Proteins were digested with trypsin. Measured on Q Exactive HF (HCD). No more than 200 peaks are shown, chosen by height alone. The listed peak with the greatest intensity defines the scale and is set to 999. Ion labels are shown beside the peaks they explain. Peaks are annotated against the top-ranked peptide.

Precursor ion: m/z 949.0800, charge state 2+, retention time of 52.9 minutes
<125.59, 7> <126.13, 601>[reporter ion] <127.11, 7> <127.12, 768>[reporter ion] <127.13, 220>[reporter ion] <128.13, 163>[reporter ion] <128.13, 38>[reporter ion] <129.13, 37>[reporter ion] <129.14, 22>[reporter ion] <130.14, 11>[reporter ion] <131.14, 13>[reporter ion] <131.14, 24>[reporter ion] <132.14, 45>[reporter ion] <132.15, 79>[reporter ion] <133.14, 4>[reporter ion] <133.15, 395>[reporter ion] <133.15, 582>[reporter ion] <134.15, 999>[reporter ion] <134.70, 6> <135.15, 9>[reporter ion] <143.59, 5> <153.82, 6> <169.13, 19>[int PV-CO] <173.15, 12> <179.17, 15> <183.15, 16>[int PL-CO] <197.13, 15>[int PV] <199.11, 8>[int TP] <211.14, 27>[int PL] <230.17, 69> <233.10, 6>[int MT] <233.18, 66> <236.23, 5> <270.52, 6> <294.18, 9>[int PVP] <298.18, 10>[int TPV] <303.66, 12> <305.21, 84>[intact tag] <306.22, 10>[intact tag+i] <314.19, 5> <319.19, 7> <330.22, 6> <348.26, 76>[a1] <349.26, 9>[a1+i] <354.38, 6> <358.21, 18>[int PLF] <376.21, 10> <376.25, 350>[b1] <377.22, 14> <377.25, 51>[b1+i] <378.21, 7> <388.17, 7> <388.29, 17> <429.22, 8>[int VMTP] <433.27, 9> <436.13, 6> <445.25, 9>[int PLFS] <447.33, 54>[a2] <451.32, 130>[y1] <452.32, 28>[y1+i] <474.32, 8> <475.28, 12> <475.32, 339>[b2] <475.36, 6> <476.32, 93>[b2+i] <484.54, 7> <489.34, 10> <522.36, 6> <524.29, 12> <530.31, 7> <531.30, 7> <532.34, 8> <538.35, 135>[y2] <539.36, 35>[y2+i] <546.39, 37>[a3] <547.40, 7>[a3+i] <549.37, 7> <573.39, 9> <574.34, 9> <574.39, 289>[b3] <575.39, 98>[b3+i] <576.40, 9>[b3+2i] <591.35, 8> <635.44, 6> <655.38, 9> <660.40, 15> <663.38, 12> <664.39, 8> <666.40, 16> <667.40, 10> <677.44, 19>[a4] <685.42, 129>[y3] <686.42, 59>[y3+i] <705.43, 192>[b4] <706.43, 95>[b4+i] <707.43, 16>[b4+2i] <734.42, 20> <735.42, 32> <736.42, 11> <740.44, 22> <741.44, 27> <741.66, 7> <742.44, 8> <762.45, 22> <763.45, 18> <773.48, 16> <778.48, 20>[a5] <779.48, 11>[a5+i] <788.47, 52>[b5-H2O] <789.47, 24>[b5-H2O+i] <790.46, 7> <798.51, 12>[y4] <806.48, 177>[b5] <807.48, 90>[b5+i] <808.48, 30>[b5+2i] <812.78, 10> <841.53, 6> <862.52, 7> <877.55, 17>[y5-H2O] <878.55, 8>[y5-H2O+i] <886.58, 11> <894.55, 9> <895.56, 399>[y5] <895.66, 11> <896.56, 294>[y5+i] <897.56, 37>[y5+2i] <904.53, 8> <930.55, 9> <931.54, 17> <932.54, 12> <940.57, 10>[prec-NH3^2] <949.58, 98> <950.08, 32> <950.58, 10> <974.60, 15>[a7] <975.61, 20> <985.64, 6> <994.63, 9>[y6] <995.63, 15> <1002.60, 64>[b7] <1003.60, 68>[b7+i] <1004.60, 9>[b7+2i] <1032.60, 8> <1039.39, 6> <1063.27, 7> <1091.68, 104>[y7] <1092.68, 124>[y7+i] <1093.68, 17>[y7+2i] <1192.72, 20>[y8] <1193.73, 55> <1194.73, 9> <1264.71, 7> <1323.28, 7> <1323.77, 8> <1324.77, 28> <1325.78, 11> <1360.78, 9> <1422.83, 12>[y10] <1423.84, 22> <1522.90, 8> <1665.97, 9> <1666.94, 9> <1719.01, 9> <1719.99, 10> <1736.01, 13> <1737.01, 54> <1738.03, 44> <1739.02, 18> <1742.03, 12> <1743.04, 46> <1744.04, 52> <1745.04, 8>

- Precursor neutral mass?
  1896.145 Da; that is (m/z − 1.00728) times 2.

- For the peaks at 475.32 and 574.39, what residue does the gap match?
  Taking the difference yields 99.07, in agreement with valine (V), residue mass 99.07.

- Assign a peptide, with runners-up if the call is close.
  (tmtpro)-AVVMTPVPLFSK(tmtpro), probability 0.99